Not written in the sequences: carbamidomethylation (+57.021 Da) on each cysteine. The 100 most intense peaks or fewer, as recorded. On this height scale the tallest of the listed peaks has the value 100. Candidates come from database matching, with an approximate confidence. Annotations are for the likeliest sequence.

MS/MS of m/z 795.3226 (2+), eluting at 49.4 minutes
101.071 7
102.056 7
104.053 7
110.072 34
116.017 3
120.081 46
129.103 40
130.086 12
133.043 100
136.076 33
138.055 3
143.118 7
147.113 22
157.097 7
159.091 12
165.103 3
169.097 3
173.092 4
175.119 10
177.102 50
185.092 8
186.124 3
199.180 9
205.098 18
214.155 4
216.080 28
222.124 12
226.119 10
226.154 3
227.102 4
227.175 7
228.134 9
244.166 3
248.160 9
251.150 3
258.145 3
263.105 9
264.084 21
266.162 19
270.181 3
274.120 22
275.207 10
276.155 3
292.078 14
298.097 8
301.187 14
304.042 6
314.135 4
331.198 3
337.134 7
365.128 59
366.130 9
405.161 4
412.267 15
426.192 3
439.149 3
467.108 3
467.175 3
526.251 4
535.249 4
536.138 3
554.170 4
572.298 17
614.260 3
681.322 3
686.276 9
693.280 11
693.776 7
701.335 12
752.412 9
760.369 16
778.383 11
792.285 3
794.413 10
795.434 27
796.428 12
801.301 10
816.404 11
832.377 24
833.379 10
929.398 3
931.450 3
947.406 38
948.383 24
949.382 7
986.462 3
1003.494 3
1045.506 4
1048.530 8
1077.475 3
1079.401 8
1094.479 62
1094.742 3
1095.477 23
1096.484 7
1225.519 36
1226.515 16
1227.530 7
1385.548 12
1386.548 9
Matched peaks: 102.056: imm(E), 104.053: imm(M), 110.072: imm(H), 120.081: imm(F), 129.103: y1-H2O+, 130.086: y1-NH3+, 133.043: imm(C(cam)), 147.113: y1+, 177.102: a2+, 205.098: b2+, 263.105: FD internal, 264.084: CM-CO internal, 266.162: HK internal, 275.207: y2+, 292.078: CM internal, 298.097: CH internal, 337.134: a3+, 365.128: b3+, 366.130: b3+ 13C, 412.267: y3+, 426.192: CHK internal, 439.149: FCM internal, 554.170: CMFD internal, 572.298: y4+, 693.280: y10++, 693.776: y10++ 13C, 701.335: y5+, 832.377: y6+, 833.379: y6+ 13C, 929.398: y7-H2O+, 947.406: y7+, 1094.479: y8+, 1095.477: y8+ 13C, 1096.484: y8+ 13C2, 1225.519: y9+, 1226.515: y9+ 13C, 1385.548: y10+, 1386.548: y10+ 13C
Putative peptide: GFCMFDMECHKK
Confidence: near certain, 99%
Mods: only the fixed ones | Formula: C67H100N18O19S4 | Error: +0.7 ppm | Matched intensity: 63% | Bonds covered: 10 of 11 | Taxon: Homo sapiens

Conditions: The analysed material came from Homo sapiens. Recorded for this sample: material: liver tissue; method: LC-MS/MS, Q Exactive HF. Proteins were subjected to digestion with trypsin. Fragmentation type: HCD.